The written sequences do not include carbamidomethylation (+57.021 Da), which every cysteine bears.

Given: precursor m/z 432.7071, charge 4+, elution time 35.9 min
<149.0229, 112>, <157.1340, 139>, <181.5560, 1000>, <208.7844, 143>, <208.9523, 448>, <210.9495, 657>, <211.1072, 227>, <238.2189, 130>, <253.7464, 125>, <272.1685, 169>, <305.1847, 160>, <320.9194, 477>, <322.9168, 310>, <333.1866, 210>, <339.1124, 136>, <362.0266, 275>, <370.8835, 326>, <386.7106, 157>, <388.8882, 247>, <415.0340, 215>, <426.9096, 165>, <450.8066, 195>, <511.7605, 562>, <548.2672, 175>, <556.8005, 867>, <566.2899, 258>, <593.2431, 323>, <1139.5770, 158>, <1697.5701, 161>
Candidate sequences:
1) RGTLCHDCGQPITGR (confidence 60%)
Precursor neutral mass: 1726.799 Da
Identified fragments: 333.19 = y3; 272.17 = y5^2; 593.24 = b10^2

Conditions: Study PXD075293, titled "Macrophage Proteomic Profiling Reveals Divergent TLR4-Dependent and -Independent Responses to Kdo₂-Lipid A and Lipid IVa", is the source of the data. Sample origin: Mus musculus. The digest was prepared with trypsin. Note that the data were acquired on LTQ Orbitrap Elite with HCD fragmentation.